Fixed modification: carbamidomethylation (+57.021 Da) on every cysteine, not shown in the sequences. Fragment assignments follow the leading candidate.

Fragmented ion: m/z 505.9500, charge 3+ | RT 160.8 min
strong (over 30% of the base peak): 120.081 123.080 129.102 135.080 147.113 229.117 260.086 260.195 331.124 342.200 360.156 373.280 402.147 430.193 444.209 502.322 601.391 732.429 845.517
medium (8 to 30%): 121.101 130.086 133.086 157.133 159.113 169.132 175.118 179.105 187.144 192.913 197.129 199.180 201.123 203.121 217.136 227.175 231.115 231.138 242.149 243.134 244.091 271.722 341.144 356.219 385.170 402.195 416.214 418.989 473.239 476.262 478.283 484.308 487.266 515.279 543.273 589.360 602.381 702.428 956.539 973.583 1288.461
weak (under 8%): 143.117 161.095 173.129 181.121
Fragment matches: y1 +K (147.113); y2 +L (260.195); y3 +L (373.280); y3^2+ (187.144); y4 +E (502.322); y5 +V (601.391); y6 +M (732.429); y7 +L (845.517); y8 +Q (973.583); b5 (430.193); b6 +L (543.273); y1-H2O (129.102); y1-NH3 (130.086); y4-H2O (484.308); y8-NH3 (956.539); y8-H2O^2+ (478.283); b4-H2O (341.144); a2 (159.113); a5 (402.195); a6 (515.279); int(GDA) (244.091); int(SGD) (260.086); int(SGDA) (331.124); int(VEL) (342.200); int(ELL) (356.219); int(MVE) (360.156); int(LMVE) (473.239)
Peptide matches:
1) VSGDALQLMVELLK (confidence 99%)
PTMs: none
Molecular formula: C67H118N16O21S
Explained intensity: 59%
Bonds covered: 9 of 13
Species: Homo sapiens

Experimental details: The sample is from Homo sapiens. Recorded for this sample: run type: fraction series; strain: HEK293; material: cells; dose: 1 mg peptide; fraction: 02. Protein digestion was performed with trypsin. Fragmentation was done with HCD.